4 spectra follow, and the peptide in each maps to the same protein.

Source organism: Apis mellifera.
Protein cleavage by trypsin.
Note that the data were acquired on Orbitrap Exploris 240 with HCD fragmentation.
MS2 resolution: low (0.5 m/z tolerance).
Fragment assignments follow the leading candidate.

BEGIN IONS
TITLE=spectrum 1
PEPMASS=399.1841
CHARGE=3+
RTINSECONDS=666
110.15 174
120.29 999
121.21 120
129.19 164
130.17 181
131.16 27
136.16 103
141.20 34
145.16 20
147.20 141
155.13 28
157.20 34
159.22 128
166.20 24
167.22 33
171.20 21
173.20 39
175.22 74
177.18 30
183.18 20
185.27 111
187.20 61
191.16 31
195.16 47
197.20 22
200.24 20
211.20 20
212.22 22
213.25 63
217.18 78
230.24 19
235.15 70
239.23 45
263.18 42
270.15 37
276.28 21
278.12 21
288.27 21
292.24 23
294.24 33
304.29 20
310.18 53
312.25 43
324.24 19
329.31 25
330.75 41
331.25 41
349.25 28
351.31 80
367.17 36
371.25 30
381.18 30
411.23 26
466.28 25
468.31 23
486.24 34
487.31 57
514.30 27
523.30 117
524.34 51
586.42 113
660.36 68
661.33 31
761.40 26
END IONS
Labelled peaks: y1 +K = 147.20; y2 +F = 294.24; y3 +G = 351.31; y4 +D = 466.28; y5 +G = 523.30; y6 +H = 660.36; y6++ = 330.75; y7 +T = 761.40; b2 +FD = 263.18; y1-H2O = 129.19; y1-NH3 = 130.17; a2 = 235.15; H immonium = 110.15; F immonium = 120.29; y5 isotope = 524.34; y6 isotope = 661.33
Best hit: FDATTHGDGFK, probability 0.99

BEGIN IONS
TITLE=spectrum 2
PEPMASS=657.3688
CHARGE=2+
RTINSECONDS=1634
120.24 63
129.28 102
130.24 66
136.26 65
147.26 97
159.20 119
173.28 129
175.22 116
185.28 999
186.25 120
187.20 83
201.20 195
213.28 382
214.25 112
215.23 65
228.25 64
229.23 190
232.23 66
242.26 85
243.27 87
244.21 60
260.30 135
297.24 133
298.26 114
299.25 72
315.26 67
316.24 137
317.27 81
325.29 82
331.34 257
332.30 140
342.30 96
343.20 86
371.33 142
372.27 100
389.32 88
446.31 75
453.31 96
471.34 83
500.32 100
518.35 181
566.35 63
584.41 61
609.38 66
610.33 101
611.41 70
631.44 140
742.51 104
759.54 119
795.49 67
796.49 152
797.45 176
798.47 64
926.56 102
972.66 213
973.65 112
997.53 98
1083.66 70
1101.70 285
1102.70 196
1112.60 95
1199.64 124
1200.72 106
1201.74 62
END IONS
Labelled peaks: y1 +K = 147.26; y2 +L = 260.30; y3 +E = 389.32; y4 +E = 518.35; y5 +I = 631.44; y6 +Q = 759.54; y9 +GGV = 972.66; y10 +E = 1101.70; y11 +V = 1200.72; b2 +IV = 213.28; b3 +E = 342.30; b8 = 796.49; y1-H2O = 129.28; y2-H2O = 242.26; y2-NH3 = 243.27; y4-H2O = 500.32; y6-NH3 = 742.51; y10-H2O = 1083.66; a2 = 185.28; a4 or y3-H2O = 371.33; y9 isotope = 973.65; y10 isotope = 1102.70; y11 isotope = 1201.74
Best hit: IVEGGVQIEELK, probability 0.99

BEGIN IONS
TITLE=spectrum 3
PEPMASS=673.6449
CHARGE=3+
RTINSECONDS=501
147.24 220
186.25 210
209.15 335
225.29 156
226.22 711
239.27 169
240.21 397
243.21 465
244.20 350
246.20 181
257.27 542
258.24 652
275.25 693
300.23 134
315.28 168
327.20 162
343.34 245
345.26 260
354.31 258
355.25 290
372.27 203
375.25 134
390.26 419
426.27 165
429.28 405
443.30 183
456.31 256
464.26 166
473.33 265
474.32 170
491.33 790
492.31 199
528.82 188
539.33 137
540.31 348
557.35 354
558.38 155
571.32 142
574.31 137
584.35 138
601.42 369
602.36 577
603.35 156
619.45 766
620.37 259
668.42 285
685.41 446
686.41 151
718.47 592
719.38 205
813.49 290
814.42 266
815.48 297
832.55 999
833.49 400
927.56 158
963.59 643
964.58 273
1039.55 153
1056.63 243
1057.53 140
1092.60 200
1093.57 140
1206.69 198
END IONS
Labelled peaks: y1 +K = 147.24; y2 +Q = 275.25; y3 +D = 390.26; y4 +T = 491.33; y4++ = 246.20; y5 +Q = 619.45; y6 +V = 718.47; y7 +N = 832.55; y8 +M = 963.59; y9 +E = 1092.60; y10 +N = 1206.69; b2 +NK = 243.21; b3 +G = 300.23; b4 +E = 429.28; b5 +Q = 557.35; b6 +Q = 685.41; b6++ = 343.34; b7 +Q = 813.49; b8 +N = 927.56; b8++ = 464.26; b9 +E = 1056.63; b9++ = 528.82; y2-H2O = 257.27; y2-NH3 = 258.24; y3-H2O = 372.27; y5-H2O = 601.42; y5-NH3 = 602.36; b2-H2O = 225.29; b2-NH3 = 226.22; b5-H2O = 539.33; b5-NH3 = 540.31; b9-NH3 = 1039.55; y4-H2O or y8-H2O++ = 473.33; b14++ or y7-NH3 = 815.48; y4 isotope = 492.31; b5 isotope = 558.38; y5-NH3 isotope = 603.35; y5 isotope = 620.37; b6 isotope = 686.41; y6 isotope = 719.38; y7 isotope = 833.49; y8 isotope = 964.58; b9 isotope = 1057.53; y9 isotope = 1093.57
Best hit: NKGEQQQNEMNVQTDQK, probability 0.99

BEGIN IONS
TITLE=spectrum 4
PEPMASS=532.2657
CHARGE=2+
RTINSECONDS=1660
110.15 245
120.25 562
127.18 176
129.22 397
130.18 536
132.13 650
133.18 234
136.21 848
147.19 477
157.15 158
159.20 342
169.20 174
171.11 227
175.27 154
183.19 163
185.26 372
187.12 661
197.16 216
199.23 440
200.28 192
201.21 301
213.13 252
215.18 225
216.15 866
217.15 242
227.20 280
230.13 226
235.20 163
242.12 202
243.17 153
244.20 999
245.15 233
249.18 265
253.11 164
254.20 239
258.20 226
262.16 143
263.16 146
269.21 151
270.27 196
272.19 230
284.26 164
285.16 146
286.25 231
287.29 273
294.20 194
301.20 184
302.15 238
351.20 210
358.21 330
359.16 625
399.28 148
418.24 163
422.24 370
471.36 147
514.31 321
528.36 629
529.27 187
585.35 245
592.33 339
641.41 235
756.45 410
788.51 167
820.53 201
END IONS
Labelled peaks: y1 +K = 147.19; y2 +M(+15.99) = 294.20; y3 +G = 351.20; y4 +A = 422.24; y6 +GI = 592.33; y8 +DI = 820.53; b2 +GW = 244.20; b3 +D = 359.16; y1-H2O = 129.22; a2 = 216.15; W immonium = 159.20
Best hit: GWDIGIAGM(+15.99)K, probability 0.99

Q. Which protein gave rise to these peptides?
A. peptidylprolyl isomerase (LOC725976, A0A7M7INY7).

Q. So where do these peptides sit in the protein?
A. NKGEQQQNEMNVQTDQK (227-243), IVEGGVQIEELK (246-257), FDATTHGDGFK (284-294), GWDIGIAGMK (305-314).

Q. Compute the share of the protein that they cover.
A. The covered part amounts to 50 of 354 residues (14%).